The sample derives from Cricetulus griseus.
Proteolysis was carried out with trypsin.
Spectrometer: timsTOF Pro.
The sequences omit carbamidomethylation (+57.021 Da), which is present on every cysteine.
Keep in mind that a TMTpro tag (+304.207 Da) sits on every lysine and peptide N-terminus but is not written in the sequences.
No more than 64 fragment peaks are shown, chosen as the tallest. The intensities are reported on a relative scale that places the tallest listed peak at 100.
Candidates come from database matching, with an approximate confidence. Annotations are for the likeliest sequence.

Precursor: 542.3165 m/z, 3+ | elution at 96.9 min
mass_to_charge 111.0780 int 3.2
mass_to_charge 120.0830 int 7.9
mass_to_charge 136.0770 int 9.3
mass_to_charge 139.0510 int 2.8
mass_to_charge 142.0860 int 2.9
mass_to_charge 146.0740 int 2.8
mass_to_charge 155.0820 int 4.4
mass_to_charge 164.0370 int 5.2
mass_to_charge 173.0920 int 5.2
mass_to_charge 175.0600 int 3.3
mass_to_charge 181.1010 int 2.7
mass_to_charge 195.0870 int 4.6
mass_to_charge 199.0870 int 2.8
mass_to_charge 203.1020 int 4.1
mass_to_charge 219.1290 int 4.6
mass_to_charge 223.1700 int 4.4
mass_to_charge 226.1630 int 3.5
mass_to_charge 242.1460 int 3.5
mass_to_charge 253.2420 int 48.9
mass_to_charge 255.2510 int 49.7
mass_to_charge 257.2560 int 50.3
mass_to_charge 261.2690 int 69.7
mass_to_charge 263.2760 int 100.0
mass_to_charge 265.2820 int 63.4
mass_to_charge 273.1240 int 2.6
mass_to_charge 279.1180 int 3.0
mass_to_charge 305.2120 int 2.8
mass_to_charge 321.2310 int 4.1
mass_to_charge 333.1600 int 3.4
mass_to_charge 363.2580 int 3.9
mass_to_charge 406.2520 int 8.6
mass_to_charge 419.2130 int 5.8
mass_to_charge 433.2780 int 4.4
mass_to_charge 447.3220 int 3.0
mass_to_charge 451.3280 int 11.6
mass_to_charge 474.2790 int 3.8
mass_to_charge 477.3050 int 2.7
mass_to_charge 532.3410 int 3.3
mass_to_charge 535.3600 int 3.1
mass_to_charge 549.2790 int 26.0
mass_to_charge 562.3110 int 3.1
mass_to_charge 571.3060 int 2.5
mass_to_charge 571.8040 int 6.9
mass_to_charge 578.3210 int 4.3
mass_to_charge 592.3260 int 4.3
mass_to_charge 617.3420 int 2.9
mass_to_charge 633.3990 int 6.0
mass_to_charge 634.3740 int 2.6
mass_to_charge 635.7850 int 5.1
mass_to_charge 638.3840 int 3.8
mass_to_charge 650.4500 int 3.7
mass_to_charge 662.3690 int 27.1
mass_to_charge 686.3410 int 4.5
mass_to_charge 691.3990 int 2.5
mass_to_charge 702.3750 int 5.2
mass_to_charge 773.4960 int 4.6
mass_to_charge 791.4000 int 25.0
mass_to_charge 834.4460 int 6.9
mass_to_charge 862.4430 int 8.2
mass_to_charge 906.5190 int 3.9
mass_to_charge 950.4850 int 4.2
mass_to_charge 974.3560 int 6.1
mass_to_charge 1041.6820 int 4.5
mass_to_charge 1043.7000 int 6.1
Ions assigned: y1 at 451.3280; y1^2 at 226.1630; b2 at 549.2790; b3 at 662.3690; b4 at 791.4000; b5 at 862.4430; y3-17 at 633.3990; a3 at 634.3740; a5 at 834.4460; cleaved tag at 305.2120
Top hit: EDLEALQAK
Assignment confidence: 0.85
PTMs: only the fixed ones
Chemical formula: C59[13C]14H123N13[15N]4O23
Calculated monoisotopic mass: 1623.9329 Da
Precursor mass error: -3.2 ppm
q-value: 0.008
Order not fixed by the main ion series: E1-D2, L6-A8